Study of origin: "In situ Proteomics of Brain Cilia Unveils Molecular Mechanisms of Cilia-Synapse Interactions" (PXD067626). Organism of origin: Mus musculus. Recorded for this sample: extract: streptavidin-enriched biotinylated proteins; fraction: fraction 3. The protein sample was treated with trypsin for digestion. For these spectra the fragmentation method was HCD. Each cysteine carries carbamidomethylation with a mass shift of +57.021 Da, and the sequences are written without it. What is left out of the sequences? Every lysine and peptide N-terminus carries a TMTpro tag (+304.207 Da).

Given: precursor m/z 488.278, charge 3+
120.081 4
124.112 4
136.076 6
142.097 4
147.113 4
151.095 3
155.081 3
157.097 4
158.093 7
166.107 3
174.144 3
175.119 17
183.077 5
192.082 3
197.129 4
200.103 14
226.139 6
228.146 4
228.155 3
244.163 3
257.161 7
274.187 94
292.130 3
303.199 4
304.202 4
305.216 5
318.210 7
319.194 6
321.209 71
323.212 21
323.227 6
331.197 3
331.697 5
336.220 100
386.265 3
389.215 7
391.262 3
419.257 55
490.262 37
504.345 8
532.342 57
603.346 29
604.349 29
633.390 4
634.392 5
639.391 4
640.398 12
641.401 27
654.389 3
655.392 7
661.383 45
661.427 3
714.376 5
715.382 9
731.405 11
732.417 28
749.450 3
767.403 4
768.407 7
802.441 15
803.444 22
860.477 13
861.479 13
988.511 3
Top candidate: NLEAQITDVR (confident, 99%)
Mods: only the fixed ones | Calculated monoisotopic mass: 1461.8112 Da | Explained intensity: 52% | From protein: Keratin, type I cytoskeletal 9 (KRT9, P35527) | Location: 418-427 | Organism: Homo sapiens | Neutral mass: 1461.812 Da | Termini: one end was not made by the enzyme
Assigned peaks:
274.187  y2
532.342  b2
419.257  b1
661.383  b3
490.262  y4
603.346  y5
732.417  b4
175.119  y1
802.441  y7
200.103  AQ internal
861.479  b5 iso1
860.477  b5
731.405  y6
504.345  a2
257.161  y2-NH3
158.093  y1-NH3
389.215  y3
714.376  y6-NH3
305.216  intact tag
633.390  a3
391.262  a1